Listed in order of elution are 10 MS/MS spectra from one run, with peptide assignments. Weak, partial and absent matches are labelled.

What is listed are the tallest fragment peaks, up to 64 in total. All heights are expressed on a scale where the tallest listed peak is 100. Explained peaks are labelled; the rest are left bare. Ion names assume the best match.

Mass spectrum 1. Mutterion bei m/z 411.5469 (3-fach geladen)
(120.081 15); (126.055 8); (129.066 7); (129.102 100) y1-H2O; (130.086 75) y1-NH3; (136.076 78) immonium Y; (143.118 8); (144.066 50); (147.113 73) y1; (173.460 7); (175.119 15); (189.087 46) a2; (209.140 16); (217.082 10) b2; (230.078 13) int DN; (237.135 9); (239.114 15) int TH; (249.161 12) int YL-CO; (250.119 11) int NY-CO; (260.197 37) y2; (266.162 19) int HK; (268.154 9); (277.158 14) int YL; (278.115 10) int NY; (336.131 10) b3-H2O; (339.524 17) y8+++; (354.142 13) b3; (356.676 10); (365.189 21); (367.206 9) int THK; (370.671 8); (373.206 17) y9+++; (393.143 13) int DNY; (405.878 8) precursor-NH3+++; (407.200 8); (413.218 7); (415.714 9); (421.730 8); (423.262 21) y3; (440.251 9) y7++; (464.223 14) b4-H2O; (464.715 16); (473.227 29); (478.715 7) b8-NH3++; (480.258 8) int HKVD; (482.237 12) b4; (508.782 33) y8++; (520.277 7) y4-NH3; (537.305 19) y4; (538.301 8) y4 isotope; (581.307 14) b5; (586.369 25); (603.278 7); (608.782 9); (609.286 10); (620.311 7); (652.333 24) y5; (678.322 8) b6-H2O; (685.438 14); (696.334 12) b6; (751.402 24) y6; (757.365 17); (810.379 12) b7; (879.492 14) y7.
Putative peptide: DTHKVDNYLK, very strong
Modifications: none
Molecular formula: C54H85N15O18
Theoretical neutral mass: 1231.6197 Da
Precursor error: -0.7 ppm

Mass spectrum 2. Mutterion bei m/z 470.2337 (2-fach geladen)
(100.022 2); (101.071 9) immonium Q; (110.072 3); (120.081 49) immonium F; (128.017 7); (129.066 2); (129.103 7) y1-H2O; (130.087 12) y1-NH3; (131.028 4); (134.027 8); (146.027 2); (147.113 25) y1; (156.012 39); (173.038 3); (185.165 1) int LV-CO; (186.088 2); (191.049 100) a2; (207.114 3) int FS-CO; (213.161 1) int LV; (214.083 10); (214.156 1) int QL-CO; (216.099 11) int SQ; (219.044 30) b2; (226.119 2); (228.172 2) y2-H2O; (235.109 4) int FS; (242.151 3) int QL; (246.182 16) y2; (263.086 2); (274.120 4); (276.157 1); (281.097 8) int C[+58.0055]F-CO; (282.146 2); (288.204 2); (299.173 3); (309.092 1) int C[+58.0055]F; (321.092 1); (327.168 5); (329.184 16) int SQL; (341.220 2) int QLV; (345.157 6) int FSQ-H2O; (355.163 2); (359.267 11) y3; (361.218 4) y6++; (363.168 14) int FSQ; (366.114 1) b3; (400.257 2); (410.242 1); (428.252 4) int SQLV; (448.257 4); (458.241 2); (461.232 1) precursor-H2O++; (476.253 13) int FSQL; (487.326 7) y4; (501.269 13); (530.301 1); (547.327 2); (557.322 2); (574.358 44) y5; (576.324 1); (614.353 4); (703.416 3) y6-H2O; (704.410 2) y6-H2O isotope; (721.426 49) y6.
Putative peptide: GC[+58.0055]FSQLVK, strong

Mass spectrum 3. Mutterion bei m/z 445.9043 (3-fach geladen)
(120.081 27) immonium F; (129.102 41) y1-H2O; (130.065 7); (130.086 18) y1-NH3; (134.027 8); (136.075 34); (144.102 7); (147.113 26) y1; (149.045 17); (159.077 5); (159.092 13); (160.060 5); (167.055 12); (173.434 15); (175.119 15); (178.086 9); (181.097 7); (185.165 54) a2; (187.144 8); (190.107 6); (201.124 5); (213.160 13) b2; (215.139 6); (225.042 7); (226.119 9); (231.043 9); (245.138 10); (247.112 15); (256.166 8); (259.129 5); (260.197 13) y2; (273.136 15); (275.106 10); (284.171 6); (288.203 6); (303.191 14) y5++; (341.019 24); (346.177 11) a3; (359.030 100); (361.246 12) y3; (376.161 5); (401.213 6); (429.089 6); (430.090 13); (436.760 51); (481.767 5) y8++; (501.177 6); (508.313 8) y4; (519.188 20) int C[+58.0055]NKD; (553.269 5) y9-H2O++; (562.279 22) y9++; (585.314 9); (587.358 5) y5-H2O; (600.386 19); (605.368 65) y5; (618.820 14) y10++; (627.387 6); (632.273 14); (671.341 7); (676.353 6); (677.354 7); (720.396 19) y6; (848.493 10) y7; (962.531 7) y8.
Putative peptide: VLC[+58.0055]NKDPFTLK, strong

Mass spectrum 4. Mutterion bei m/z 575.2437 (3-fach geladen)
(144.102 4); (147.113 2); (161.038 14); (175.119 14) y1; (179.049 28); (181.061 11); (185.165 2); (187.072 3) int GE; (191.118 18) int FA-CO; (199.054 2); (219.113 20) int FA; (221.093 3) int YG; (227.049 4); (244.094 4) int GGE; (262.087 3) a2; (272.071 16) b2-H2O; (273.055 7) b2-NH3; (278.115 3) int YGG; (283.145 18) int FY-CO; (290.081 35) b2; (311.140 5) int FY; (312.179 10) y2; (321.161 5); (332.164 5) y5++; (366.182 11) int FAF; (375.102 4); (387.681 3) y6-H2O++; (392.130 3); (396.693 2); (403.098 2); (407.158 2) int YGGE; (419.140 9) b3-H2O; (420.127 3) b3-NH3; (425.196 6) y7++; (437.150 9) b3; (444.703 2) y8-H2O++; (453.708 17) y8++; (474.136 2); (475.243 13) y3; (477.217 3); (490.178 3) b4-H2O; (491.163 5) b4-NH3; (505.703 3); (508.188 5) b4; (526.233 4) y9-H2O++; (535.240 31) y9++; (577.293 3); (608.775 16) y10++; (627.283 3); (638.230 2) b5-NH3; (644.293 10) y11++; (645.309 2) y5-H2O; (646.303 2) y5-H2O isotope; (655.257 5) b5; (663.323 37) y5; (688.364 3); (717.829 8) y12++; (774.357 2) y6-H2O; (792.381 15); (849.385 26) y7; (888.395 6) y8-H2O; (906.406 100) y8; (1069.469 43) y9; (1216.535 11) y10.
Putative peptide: C[+58.0055]QFAFYGGESTYHR, strong

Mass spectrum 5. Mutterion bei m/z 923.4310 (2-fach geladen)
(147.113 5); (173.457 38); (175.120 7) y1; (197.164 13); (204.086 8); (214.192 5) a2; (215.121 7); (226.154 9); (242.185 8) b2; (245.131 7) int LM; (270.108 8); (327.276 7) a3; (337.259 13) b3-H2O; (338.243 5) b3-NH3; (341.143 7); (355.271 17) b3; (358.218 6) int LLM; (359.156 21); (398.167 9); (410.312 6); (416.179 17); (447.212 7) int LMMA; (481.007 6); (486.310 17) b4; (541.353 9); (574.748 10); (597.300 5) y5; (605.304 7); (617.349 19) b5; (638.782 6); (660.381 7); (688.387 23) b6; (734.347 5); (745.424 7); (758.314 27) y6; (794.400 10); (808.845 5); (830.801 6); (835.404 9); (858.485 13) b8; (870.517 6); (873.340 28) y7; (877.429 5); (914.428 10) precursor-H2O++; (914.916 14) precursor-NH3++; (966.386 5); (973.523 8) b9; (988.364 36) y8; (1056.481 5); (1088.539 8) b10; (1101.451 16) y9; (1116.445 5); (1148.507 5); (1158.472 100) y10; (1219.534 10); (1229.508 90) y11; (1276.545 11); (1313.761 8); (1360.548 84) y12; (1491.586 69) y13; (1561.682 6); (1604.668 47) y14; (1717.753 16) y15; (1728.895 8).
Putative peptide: KLLMMAGIDDC[+58.0055]YTSAR, strong

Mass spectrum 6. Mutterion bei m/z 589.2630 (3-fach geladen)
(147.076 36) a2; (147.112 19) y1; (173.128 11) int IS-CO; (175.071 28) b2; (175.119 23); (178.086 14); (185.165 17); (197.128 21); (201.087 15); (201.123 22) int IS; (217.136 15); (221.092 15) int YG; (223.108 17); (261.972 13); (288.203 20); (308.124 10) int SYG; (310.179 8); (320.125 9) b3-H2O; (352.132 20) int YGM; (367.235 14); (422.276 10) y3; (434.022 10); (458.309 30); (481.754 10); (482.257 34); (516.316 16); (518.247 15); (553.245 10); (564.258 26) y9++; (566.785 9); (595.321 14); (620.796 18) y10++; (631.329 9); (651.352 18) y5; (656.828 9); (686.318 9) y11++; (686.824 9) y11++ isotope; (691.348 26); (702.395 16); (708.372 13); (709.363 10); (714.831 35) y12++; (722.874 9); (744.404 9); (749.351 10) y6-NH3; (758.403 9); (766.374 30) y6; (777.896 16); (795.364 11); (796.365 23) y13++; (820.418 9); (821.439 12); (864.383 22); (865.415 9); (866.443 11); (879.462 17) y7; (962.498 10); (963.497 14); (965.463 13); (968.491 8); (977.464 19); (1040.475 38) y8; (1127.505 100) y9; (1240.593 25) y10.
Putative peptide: SSYGMISC[+58.0055]LDNDFKK, strong

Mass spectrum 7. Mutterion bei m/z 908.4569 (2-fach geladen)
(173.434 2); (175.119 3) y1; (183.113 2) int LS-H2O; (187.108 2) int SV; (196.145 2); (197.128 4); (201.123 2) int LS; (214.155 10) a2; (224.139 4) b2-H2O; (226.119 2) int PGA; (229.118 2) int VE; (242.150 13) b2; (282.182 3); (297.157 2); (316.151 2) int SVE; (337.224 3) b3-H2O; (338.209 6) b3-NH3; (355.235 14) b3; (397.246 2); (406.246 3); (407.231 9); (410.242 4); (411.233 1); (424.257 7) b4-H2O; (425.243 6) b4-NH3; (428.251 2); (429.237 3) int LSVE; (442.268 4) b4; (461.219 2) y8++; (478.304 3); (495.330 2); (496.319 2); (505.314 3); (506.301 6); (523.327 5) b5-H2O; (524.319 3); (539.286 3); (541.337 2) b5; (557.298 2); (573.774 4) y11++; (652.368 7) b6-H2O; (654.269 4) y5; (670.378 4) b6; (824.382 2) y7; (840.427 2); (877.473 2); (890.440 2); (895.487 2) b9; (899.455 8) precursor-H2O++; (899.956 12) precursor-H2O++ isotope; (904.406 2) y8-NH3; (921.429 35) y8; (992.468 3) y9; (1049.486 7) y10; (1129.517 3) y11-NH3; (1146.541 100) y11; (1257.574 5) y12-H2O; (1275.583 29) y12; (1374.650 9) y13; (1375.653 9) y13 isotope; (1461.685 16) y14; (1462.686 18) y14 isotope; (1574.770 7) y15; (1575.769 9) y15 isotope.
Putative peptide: QLLSVEPGAPGLGNC[+58.0055]FR, strong

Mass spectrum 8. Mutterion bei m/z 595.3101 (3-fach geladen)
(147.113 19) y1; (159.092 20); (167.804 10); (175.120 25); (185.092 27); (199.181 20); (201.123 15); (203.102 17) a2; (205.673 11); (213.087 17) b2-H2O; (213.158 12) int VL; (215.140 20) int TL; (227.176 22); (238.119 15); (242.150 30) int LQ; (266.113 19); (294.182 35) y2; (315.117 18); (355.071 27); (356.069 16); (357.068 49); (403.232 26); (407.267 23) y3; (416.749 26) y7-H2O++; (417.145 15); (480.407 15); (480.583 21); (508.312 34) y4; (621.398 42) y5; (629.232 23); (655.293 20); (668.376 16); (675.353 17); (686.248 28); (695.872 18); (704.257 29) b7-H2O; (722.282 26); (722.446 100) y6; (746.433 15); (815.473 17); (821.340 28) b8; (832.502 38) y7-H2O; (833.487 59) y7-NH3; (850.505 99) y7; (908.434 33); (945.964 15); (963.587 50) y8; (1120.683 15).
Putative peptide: ETAC[+58.0055]TTGVLQTLTLFK, strong

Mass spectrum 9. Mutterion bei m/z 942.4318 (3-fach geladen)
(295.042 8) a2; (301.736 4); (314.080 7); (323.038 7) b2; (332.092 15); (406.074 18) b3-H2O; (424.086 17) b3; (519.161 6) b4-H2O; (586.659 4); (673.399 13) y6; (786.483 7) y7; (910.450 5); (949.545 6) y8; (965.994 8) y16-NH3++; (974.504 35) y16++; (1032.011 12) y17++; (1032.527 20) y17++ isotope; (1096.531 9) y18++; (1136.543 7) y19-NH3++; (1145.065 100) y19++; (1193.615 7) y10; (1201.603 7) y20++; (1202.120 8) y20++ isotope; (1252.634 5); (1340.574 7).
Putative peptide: C[+58.0055]C[+58.0055]TLPEDQRLPC[+58.0055]VEDYLSAILNR, strong

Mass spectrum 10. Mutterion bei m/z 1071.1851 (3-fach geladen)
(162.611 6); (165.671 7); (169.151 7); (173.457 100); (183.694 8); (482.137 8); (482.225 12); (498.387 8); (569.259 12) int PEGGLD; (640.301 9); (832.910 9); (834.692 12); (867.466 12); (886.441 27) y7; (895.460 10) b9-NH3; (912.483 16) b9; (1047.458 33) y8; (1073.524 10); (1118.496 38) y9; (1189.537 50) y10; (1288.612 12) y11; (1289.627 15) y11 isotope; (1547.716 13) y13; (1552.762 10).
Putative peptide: QLISGNLDAPEGGLDAIMQVAAC[+58.0055]PEEIGWR, weak

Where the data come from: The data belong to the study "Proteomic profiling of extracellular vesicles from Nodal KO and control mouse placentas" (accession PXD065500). Source species: Mus musculus. Sample details: material: placental extracellular vesicles; time: embryonic day 10.5; extract: size exclusion chromatography EVs, gel band. Digestion was done with trypsin. Instrument: Orbitrap Fusion.